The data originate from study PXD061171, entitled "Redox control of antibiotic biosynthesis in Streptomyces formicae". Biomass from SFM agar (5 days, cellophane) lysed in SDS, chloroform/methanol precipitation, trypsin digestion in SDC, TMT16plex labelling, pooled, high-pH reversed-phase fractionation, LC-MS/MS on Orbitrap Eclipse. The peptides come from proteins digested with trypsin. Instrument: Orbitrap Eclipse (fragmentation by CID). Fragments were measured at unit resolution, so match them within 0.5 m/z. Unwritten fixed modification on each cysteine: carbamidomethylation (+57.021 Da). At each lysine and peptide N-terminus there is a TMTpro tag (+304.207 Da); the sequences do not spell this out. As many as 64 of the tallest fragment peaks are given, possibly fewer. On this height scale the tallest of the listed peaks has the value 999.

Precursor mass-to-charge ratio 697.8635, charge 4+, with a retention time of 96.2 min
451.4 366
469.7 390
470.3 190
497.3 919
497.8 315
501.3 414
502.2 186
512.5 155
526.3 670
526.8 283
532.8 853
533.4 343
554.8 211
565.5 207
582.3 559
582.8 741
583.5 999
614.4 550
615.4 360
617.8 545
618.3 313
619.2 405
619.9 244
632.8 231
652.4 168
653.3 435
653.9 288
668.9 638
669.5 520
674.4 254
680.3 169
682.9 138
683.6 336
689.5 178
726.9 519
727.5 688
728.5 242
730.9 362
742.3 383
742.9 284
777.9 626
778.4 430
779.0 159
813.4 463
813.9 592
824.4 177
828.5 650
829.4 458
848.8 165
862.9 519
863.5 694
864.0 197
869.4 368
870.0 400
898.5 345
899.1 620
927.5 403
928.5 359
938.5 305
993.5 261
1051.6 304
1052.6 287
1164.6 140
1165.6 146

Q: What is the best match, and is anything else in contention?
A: DDFQQIGEVFAAVAPDESNK 0.99

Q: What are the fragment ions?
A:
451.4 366 y1
469.7 390 none
470.3 190 none
497.3 919 none
497.8 315 none
501.3 414 none
502.2 186 none
512.5 155 none
526.3 670 none
526.8 283 none
532.8 853 none
533.4 343 none
554.8 211 none
565.5 207 y2
582.3 559 none
582.8 741 none
583.5 999 none
614.4 550 none
615.4 360 none
617.8 545 none
618.3 313 none
619.2 405 none
619.9 244 none
632.8 231 none
652.4 168 y3
653.3 435 y10^2
653.9 288 none
668.9 638 none
669.5 520 none
674.4 254 none
680.3 169 none
682.9 138 none
683.6 336 none
689.5 178 none
726.9 519 y11^2
727.5 688 none
728.5 242 none
730.9 362 none
742.3 383 b10^2
742.9 284 none
777.9 626 b11^2
778.4 430 none
779.0 159 none
813.4 463 none
813.9 592 b12^2
824.4 177 none
828.5 650 none
829.4 458 none
848.8 165 none
862.9 519 b13^2
863.5 694 none
864.0 197 none
869.4 368 y14^2
870.0 400 none
898.5 345 b14^2
899.1 620 none
927.5 403 none
928.5 359 none
938.5 305 b5
993.5 261 y6
1051.6 304 b6
1052.6 287 none
1164.6 140 none
1165.6 146 none

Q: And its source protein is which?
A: Calcium binding protein (KY5_7596, A0A291QMA9), residues 28 to 47.

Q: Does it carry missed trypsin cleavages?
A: None were missed.

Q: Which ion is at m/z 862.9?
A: m/z 862.9 is identified as b13^2, representing the first 13 residues (DDFQQIGEVFAAV), charge 2+.